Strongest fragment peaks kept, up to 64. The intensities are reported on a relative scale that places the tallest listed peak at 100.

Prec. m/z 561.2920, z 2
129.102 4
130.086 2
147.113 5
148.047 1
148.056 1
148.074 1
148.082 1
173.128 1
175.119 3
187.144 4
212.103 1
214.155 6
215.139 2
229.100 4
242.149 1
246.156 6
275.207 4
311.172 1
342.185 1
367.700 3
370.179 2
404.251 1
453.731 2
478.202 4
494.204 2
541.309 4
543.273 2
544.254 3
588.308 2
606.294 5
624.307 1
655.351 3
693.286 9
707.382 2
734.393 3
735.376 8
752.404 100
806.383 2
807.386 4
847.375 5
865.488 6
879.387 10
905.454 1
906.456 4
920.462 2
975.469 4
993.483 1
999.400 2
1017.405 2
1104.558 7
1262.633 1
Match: C(+39.99)IIPNHEKK (confidence 0.75); or something else (confidence 0.25)
Measured neutral mass: 1120.569 Da
Annotation:
129.102,y1-H2O
130.086,y1-NH3
147.113,y1
212.103,internal PN
229.100,a2
275.207,y2
342.185,a3
367.700,y6-H2O++
370.179,b3
404.251,y3
478.202,internal PNHE
541.309,y4
606.294,internal PNHEK
655.351,y5
734.393,y6-H2O
735.376,y6-NH3
752.404,y6
847.375,b7
865.488,y7
975.469,b8

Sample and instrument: This one is from Homo sapiens. Conditions of this sample: strain: Jurkat T cells with Raji B cells; material: cell lysate; extract: Strep-Tactin affinity purification of PD-1 complexes. The digest was prepared with trypsin. The spectra were recorded on Orbitrap Fusion Lumos. Fragments with a clear isotope pattern were recalculated as singly charged ions.